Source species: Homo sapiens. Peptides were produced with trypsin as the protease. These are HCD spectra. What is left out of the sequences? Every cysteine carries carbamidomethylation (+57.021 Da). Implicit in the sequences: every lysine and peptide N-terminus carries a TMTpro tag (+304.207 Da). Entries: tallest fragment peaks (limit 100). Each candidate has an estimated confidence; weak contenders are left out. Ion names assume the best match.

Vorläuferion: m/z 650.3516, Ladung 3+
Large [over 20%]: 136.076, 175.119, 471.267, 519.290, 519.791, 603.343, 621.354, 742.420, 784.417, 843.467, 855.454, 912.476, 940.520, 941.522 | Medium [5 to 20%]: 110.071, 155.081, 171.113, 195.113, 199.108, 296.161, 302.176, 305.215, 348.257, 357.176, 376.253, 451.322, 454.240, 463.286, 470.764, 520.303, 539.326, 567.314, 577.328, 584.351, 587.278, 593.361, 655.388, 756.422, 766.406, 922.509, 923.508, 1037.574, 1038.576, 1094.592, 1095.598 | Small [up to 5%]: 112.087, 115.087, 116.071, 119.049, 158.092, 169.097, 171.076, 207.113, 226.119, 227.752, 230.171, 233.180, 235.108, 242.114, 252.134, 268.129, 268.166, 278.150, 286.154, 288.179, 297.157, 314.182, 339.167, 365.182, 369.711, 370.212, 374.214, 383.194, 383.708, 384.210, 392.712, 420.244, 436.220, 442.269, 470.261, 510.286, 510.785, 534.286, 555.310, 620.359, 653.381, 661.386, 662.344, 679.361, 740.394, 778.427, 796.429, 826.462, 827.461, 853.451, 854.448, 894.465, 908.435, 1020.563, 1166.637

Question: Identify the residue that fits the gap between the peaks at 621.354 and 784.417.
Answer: Observed 163.063, residue mass 163.063, matched to tyrosine (Y).

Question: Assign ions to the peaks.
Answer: 175.12: y1 +R; 374.21: y3 +AQ; 471.27: y4 +P; 584.35: y5 +L; 655.39: y6 +A; 742.42: y7 +S; 843.47: y8 +T; 940.52: y9 +P; 470.76: y9 2+; 1037.57: y10 +P; 519.29: y10 2+; 1094.59: y11 +G; 376.25: b1 +A; 463.29: b2 +S; 520.30: b3 +G; 621.35: b4 +T; 784.42: b5 +Y; 855.45: b6 +A; 912.48: b7 +G; 158.09: y1-NH3; 286.15: y2-NH3; 454.24: y4-NH3; 922.51: y9-H2O; 510.29: y10-H2O 2+; 603.34: b4-H2O; 766.41: b5-H2O; 894.47: b7-H2O; 348.26: a1; 593.36: a4; 756.42: a5; 827.46: a6; 155.08: internal-GP; 169.10: internal-PA; 171.11: internal-PT-CO; 195.11: internal-PP; 199.11: internal-PT; 207.11: internal-YA-CO; 226.12: internal-AGP; 235.11: internal-YA; 252.13: internal-GPP; 278.15: internal-PPT-H2O; 296.16: internal-PPT; 297.16: internal-PAQ; 357.18: internal-PTSA; 383.19: internal-PPTS; 470.26: internal-PTSAL; 567.31: internal-PPTSAL; 112.09: immonium R-NH3; 136.08: immonium Y; 305.22: tag ion; 510.79: y10-H2O 2+ iso1; 941.52: y9 iso1; 1095.60: y11 iso1

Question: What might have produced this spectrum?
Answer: ASGTYAGPPTSALPAQR
Confidence: high

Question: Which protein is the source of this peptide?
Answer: Transcription factor Gibbin (AHDC1, Q5TGY3), residues 867 to 883.